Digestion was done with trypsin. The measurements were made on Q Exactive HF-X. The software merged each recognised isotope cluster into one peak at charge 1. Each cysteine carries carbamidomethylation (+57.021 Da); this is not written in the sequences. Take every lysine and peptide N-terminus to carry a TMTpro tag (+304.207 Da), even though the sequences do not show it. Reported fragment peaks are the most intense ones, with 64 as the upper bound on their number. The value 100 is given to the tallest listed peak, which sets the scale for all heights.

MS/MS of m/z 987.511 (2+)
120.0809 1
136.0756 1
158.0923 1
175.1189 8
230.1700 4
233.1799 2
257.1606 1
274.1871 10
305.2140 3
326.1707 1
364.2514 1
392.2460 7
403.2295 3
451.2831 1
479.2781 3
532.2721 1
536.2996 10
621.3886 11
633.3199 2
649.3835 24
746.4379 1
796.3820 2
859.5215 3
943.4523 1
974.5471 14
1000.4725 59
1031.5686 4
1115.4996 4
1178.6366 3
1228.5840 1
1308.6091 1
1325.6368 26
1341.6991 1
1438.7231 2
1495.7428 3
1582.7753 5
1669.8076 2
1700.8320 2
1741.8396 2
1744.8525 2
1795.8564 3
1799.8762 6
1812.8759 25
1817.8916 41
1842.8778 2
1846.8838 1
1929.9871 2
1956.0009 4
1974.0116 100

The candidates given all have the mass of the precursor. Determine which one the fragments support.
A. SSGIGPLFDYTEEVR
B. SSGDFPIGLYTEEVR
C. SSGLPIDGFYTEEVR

SSGLPIDGFYTEEVR, candidate C. Ion types: b and y; matched: 18 for A, 16 for B and 25 for C.

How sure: 0.99
Assigned peaks: 175.1189 y1 +R, 274.1871 y2 +V, 403.2295 y3 +E, 532.2721 y4 +E, 633.3199 y5 +T, 796.3820 y6 +Y, 943.4523 y7 +F, 1000.4725 y8 +G, 1115.4996 y9 +D, 1228.5840 y10 +I, 1325.6368 y11 +P, 1438.7231 y12 +L, 1495.7428 y13 +G, 1582.7753 y14 +S, 392.2460 b1 +S, 479.2781 b2 +S, 536.2996 b3 +G, 649.3835 b4 +L, 746.4379 b5 +P, 859.5215 b6 +I, 974.5471 b7 +D, 1031.5686 b8 +G, 1178.6366 b9 +F, 1341.6991 b10 +Y, 1700.8320 b13 +TEE, 158.0923 y1-NH3, 257.1606 y2-NH3, 1308.6091 y11-NH3, 364.2514 a1, 451.2831 a2, 621.3886 a4, 1974.0116 p, 326.1707 int. PID, 120.0809 immonium F, 136.0756 immonium Y, 305.2140 whole tag